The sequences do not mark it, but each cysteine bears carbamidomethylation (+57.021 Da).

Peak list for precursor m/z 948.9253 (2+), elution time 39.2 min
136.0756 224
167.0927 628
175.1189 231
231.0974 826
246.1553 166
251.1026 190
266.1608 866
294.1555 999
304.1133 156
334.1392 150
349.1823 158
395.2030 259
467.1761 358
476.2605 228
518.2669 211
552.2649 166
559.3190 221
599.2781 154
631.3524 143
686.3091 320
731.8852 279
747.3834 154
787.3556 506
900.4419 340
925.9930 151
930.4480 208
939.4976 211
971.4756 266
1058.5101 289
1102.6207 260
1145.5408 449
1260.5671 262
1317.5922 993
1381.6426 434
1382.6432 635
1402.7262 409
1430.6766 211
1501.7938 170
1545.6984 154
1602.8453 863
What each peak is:
175.12: y1
349.18: y3
599.28: y5
686.31: y6
787.36: y7
900.44: y8
971.48: y9
1058.51: y10
1145.54: y11
1260.57: y12
1317.59: y13
1430.68: y14
1545.70: y15
251.10: b2
467.18: b4
334.14: b3-H2O
304.11: internal-STD
136.08: Imm-Y
Interpretation: YSTDLGDSSALTSSYSSR, 99%
Mods: none
Calculated mass: 1895.8385 Da
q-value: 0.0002
Observed mass: 1895.836 Da
Stretches of unproven order: Y1-S2, S14-Y15

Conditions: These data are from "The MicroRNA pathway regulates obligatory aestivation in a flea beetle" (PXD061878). Sample: Psylliodes chrysocephalus. Recorded for this sample: material: whole body, adult females (pool of 4). The enzyme used for digestion was trypsin. Acquisition details: instrument Q Exactive, fragmentation HCD.